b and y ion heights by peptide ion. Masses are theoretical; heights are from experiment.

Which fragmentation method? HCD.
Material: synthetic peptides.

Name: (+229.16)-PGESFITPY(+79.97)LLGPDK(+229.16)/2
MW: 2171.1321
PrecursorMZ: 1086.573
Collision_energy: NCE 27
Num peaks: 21
376.276 100 y1
384.244 6 b2
513.287 28 b3
588.355 31 y3
600.319 14 b4
645.377 57 y4
747.387 29 b5
758.461 13 y5
860.472 91 b6
871.545 8 y6
961.519 100 b7
1211.627 70 y8
1301.602 3 b9
1312.675 52 y9
1414.686 9 b10
1425.759 10 y10
1527.770 21 b11
1572.828 5 y11
1584.791 11 b12
1659.860 10 y12
1796.871 18 b14

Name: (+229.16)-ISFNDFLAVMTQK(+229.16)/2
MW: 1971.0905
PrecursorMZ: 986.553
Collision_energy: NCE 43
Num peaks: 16
343.254 61 b1
376.276 46 y1
430.286 35 b2
504.334 22 y2
577.355 12 b3
605.382 19 y3
691.398 9 b4
736.422 32 y4
806.425 100 b5
835.491 15 y5
906.528 11 y6
953.493 38 b6
1019.612 3 y7
1066.577 29 b7
1137.614 32 b8
1236.683 7 b9

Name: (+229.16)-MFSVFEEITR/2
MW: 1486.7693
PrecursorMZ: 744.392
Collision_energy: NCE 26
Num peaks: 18
175.119 64 y1
276.167 8 y2
361.211 97 b1
389.251 62 y3
508.279 43 b2
518.293 75 y4
595.311 22 b3
647.336 12 y5
694.380 48 b4
794.404 28 y6
841.448 29 b5
893.473 21 y7
970.491 75 b6
980.505 50 y8
1099.533 100 b7
1127.573 93 y9
1212.617 38 b8
1313.665 40 b9

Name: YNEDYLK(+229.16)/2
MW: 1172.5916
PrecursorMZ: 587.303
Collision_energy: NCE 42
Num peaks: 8
278.114 22 b2
376.276 100 y1
407.156 2 b3
489.360 54 y2
522.183 1 b4
652.423 22 y3
767.450 8 y4
896.493 3 y5

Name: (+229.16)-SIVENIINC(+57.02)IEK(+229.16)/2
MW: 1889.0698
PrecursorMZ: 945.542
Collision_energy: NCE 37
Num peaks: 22
317.202 67 b1
376.276 79 y1
430.286 86 b2
505.318 52 y2
529.355 59 b3
618.402 23 y3
658.397 65 b4
772.440 100 b5
778.433 35 y4
885.524 73 b6
892.476 68 y5
998.608 39 b7
1005.560 57 y6
1112.651 18 b8
1118.644 15 y7
1232.687 24 y8
1272.682 11 b9
1361.730 28 y9
1385.766 8 b10
1460.798 18 y10
1514.809 8 b11
1573.882 6 y11

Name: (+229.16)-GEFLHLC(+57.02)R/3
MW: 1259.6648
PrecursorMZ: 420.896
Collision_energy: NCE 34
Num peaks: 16
175.119 22 y1
287.192 7 b1
293.150 58 y4²⁺
335.150 33 y2
349.692 4 y5²⁺
407.226 13 b5²⁺
416.234 95 b2
423.226 1 y6²⁺
448.234 97 y3
463.768 1 b6²⁺
563.303 100 b3
585.293 62 y4
676.387 50 b4
698.377 7 y5
813.446 1 b5
845.445 1 y6